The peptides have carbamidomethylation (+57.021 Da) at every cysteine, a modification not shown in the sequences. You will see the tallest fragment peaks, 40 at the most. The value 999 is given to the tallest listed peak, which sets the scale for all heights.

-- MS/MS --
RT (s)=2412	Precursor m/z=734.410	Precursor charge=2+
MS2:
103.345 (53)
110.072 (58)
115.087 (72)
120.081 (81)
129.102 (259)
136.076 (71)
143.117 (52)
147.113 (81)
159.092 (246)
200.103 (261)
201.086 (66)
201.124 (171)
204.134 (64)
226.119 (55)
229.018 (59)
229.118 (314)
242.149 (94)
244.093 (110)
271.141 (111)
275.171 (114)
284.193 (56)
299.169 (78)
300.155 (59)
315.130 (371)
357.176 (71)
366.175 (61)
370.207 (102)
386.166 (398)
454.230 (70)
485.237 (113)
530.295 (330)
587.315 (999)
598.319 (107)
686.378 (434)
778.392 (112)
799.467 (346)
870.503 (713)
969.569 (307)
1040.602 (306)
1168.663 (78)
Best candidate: IDAGAAVALVGPSAAGK
Assignment confidence: 0.99
Close rivals: none
Mods: none | Intensity explained: 77% | Protein: Type I protein secretion ATP-binding protein RsaD (rsaD, A0A0H3C5F7) | Residues: 354-370 | Order not shown by the fragments: I1-D2, P12-A14
Identified fragments: 129.102 = y(1)-H2O, 147.113 = y(1), 200.103 = int(AGA), 201.124 = a(2), 204.134 = y(2), 229.118 = b(2), 242.149 = int(AAV), 244.093 = int(DAG), 271.141 = int(AGAA), 275.171 = y(3), 299.169 = int(GAAV), 300.155 = b(3), 315.130 = int(DAGA), 357.176 = b(4), 530.295 = y(6), 587.315 = y(7), 598.319 = b(7), 686.378 = y(8), 799.467 = y(9), 870.503 = y(10), 969.569 = y(11), 1040.602 = y(12), 1168.663 = y(14)

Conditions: The analysed material came from Caulobacter vibrioides. Sample details: strain: NA1000 derivative; material: cells; extract: anti-FLAG co-immunoprecipitation after formaldehyde crosslinking. The protease used was trypsin. Recorded with HCD fragmentation (instrument: Q Exactive Plus).